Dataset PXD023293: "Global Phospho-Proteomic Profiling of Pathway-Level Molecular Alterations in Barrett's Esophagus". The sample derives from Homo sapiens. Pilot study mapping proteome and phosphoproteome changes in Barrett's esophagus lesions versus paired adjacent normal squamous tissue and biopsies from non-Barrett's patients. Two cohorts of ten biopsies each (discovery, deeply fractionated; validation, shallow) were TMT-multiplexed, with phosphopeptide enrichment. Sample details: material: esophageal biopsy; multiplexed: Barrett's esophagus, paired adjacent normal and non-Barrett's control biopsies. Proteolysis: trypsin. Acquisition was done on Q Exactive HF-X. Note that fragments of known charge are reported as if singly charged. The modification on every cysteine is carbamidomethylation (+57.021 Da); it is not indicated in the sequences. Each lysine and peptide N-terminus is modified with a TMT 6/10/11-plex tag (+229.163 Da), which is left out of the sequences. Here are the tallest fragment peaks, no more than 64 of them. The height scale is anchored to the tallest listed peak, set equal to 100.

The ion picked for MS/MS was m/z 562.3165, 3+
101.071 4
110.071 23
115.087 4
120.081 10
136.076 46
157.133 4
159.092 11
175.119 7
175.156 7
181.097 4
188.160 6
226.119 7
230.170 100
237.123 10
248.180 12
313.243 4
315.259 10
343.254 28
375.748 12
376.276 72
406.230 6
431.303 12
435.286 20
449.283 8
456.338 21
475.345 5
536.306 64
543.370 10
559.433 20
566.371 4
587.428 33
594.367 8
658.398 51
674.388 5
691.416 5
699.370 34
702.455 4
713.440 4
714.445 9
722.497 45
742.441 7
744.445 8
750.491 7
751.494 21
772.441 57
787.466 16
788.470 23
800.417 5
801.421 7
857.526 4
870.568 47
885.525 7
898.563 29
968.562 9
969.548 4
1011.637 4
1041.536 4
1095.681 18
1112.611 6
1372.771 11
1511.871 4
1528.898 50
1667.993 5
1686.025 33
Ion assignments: y(1) +K = 376.276 | y(2) +C = 536.306 | y(3) +Y = 699.370 | y(4) +T = 800.417 | b(1) +I = 343.254 | b(2) +I = 456.338 | b(3) +S = 543.370 | b(4) +D = 658.398 | b(5) +N = 772.441 | b(6) +L = 885.525 | b(7)-H2O = 968.562 | b(7)-NH3 = 969.548 | a(1) = 315.259 | a(5) = 744.445 | a(6) = 857.526 | immonium Y = 136.076 | cleaved tag = 230.170
First choice: IISDNLTYCK (almost certain, 99%)
Elemental formula: C69[13C]8H127N15[15N]2O22S
Intensity explained: 47%
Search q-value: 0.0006
Protein match: Nucleolar protein 58 (NOP58, Q9Y2X3)
Organism: Homo sapiens
Neutral mass: 1683.928 Da
Residues the ladder does not order: none